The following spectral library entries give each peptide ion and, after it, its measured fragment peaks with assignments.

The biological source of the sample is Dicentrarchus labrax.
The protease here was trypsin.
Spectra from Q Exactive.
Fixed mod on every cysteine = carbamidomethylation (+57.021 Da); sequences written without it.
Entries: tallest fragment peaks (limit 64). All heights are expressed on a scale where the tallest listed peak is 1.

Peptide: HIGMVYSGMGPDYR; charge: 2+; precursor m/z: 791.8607
ion at 110.072, 0.51 "imm. H"
ion at 114.055, 0.07
ion at 129.102, 1.00
ion at 131.622, 0.05
ion at 133.061, 0.07
ion at 136.075, 0.06 "imm. Y"
ion at 138.066, 0.10
ion at 144.566, 0.05
ion at 158.092, 0.06 "y1-NH3"
ion at 175.119, 0.28 "y1"
ion at 178.134, 0.15
ion at 195.113, 0.06
ion at 196.768, 0.07
ion at 206.129, 0.04
ion at 209.091, 0.04
ion at 213.123, 0.05
ion at 214.835, 0.05
ion at 223.155, 0.91 "a2"
ion at 226.118, 0.44
ion at 240.133, 0.04
ion at 244.129, 0.42
ion at 251.150, 0.44 "b2"
ion at 283.354, 0.05
ion at 283.830, 0.05
ion at 291.164, 0.05
ion at 304.161, 0.20
ion at 306.378, 0.06
ion at 338.182, 0.61 "y2"
ion at 339.166, 0.10
ion at 355.162, 0.07
ion at 357.176, 0.08
ion at 373.171, 0.11
ion at 411.217, 0.06
ion at 442.732, 0.06
ion at 468.209, 0.39
ion at 469.252, 0.05
ion at 486.219, 0.42
ion at 510.287, 0.06 "a5"
ion at 538.280, 0.11 "b5"
ion at 557.292, 0.05
ion at 572.186, 0.05
ion at 585.287, 0.22
ion at 603.309, 0.36
ion at 650.294, 0.05
ion at 677.321, 0.06
ion at 681.335, 0.07
ion at 682.336, 0.10
ion at 718.334, 0.17
ion at 781.849, 0.08
ion at 787.038, 0.04
ion at 787.118, 0.06
ion at 795.344, 0.05 "y7"
ion at 833.364, 0.32
ion at 882.379, 0.16 "y8"
ion at 975.002, 0.05
ion at 996.426, 0.77
ion at 1021.954, 0.05
ion at 1045.438, 0.15 "y9"
ion at 1095.494, 0.54
ion at 1144.506, 0.11 "y10"
ion at 1224.538, 0.35
ion at 1248.186, 0.05
ion at 1332.570, 0.59 "y12"
ion at 1447.659, 0.06
Assignment confidence: almost certain

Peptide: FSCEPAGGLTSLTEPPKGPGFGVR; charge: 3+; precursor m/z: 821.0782
ion at 169.097, 0.07 "int PA"
ion at 170.045, 0.05
ion at 175.119, 0.09 "y1"
ion at 187.071, 0.15
ion at 197.128, 0.07 "int LT-H2O"
ion at 199.071, 0.08
ion at 201.123, 0.05 "int SL"
ion at 207.112, 0.11 "a2"
ion at 215.139, 0.17 "int LT"
ion at 225.123, 0.06
ion at 226.119, 0.05 "int PAG"
ion at 235.107, 0.14 "b2"
ion at 243.134, 0.05
ion at 248.070, 0.07 "int SC"
ion at 260.197, 0.05
ion at 262.085, 0.17 "int CE-CO"
ion at 283.140, 0.10 "int PAGG"
ion at 286.104, 0.07
ion at 286.118, 0.16
ion at 290.080, 0.20 "int CE"
ion at 304.129, 0.08
ion at 368.228, 0.14
ion at 377.128, 0.32 "b3-H2O"
ion at 395.138, 0.10 "b3"
ion at 396.224, 0.13 "int PAGGL"
ion at 405.176, 0.06
ion at 433.172, 0.16
ion at 479.261, 0.05
ion at 496.185, 0.09 "a4"
ion at 506.289, 0.11 "y10++"
ion at 524.180, 0.07 "b4"
ion at 608.306, 0.05
ion at 609.306, 0.12
ion at 632.350, 0.06 "y6"
ion at 647.355, 0.05
ion at 679.377, 0.06
ion at 689.372, 0.23 "y7"
ion at 697.386, 0.05
ion at 721.891, 0.04
ion at 771.919, 0.05 "y15++"
ion at 780.423, 0.05
ion at 790.405, 0.05
ion at 828.458, 0.05 "y16++"
ion at 882.421, 0.11
ion at 885.480, 0.12 "y18++"
ion at 909.470, 0.06
ion at 910.471, 0.06
ion at 914.520, 0.10 "y9"
ion at 920.997, 0.06 "y19++"
ion at 927.478, 0.10
ion at 960.517, 0.05 "y20-H2O++"
ion at 969.526, 0.30 "y20++"
ion at 970.027, 0.45 "y20++ 13C"
ion at 994.553, 0.09 "y10-NH3"
ion at 1011.573, 1.00 "y10"
ion at 1052.525, 0.25
ion at 1140.615, 0.13 "y11"
ion at 1215.587, 0.22
ion at 1241.664, 0.30 "y12"
ion at 1354.749, 0.08 "y13"
ion at 1401.652, 0.15
ion at 1441.780, 0.14 "y14"
ion at 1542.819, 0.08 "y15"
ion at 1770.997, 0.06
Assignment confidence: almost certain

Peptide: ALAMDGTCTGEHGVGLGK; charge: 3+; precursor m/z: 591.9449
ion at 127.087, 0.27
ion at 129.102, 0.31 "y1-H2O"
ion at 130.086, 0.13 "y1-NH3"
ion at 133.043, 0.06 "imm. C(cam)"
ion at 136.076, 0.24
ion at 143.081, 0.06
ion at 147.113, 0.22 "y1"
ion at 156.077, 0.08
ion at 157.134, 1.00 "a2"
ion at 175.090, 0.25
ion at 175.119, 0.14
ion at 185.128, 0.67 "b2"
ion at 186.124, 0.08 "y2-H2O"
ion at 201.123, 0.09
ion at 203.085, 0.09
ion at 204.134, 0.30 "y2"
ion at 207.113, 0.08
ion at 228.098, 0.06
ion at 233.165, 0.76
ion at 244.093, 0.12
ion at 254.150, 0.10
ion at 256.092, 0.08 "int DGT-H2O"
ion at 256.165, 0.33 "b3"
ion at 266.161, 0.15
ion at 274.104, 0.05 "int DGT"
ion at 284.172, 0.13
ion at 296.106, 0.17
ion at 304.161, 0.14
ion at 318.111, 0.06 "int AMD"
ion at 341.109, 0.09
ion at 355.070, 0.14
ion at 374.240, 0.21 "y4"
ion at 412.146, 0.06
ion at 433.203, 0.09
ion at 462.725, 0.11
ion at 530.330, 0.19 "y6"
ion at 596.267, 0.27
ion at 608.300, 0.06
ion at 636.803, 0.07 "y13++"
ion at 637.304, 0.10 "y13++ 13C"
ion at 667.304, 0.38
ion at 667.388, 0.15 "y7"
ion at 685.312, 0.07 "y14-H2O++"
ion at 694.319, 0.11 "y14++"
ion at 707.280, 0.07
ion at 716.376, 0.08
ion at 725.301, 0.06
ion at 738.342, 0.52
ion at 747.347, 0.17
ion at 760.334, 0.10
ion at 815.390, 0.06
ion at 851.423, 0.06
ion at 853.451, 0.19 "y9"
ion at 857.345, 0.07
ion at 858.347, 0.10
ion at 874.443, 0.15
ion at 924.439, 0.21
ion at 954.502, 0.18 "y10"
ion at 968.440, 0.06
ion at 1011.501, 0.13
ion at 1067.494, 0.06
ion at 1114.531, 0.15 "y11"
ion at 1210.524, 0.06
ion at 1387.609, 0.06
Assignment confidence: almost certain

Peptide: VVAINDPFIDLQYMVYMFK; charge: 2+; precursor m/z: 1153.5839
ion at 164.510, 0.08
ion at 168.065, 0.08
ion at 171.149, 0.30 "a2"
ion at 180.170, 0.10
ion at 185.129, 0.17 "int AI"
ion at 199.144, 1.00 "b2"
ion at 204.086, 0.10
ion at 210.761, 0.08
ion at 217.134, 0.18 "int PF-CO"
ion at 226.695, 0.09
ion at 245.129, 0.15 "int PF"
ion at 261.314, 0.07
ion at 270.181, 0.86 "b3"
ion at 283.351, 0.12
ion at 294.182, 0.23 "y2"
ion at 294.987, 0.08
ion at 295.111, 0.15 "int YM"
ion at 312.142, 0.09
ion at 321.160, 0.08
ion at 321.177, 0.14
ion at 343.161, 0.16 "int IND"
ion at 355.271, 0.17
ion at 414.197, 0.21 "int AIND"
ion at 425.222, 0.18 "y3"
ion at 442.737, 0.08
ion at 471.014, 0.09
ion at 473.239, 0.23 "int DPFI"
ion at 563.230, 0.09
ion at 574.287, 0.14
ion at 588.285, 0.25 "y4"
ion at 651.282, 0.09
ion at 687.354, 0.18 "y5"
ion at 735.404, 0.11
ion at 787.092, 0.10
ion at 975.697, 0.09
ion at 981.454, 0.16 "y7"
ion at 981.854, 0.08
ion at 1124.516, 0.11
ion at 1197.752, 0.11
ion at 1222.597, 0.25 "y9"
ion at 1240.745, 0.10
ion at 1240.900, 0.13
ion at 1281.231, 0.12
ion at 1337.631, 0.29 "y10"
ion at 1451.706, 0.15
ion at 1502.933, 0.10
ion at 1597.767, 0.12 "y12"
ion at 1600.774, 0.11
ion at 1687.705, 0.12
ion at 1694.840, 0.39 "y13"
ion at 1704.947, 0.11
ion at 1744.100, 0.12
Assignment confidence: almost certain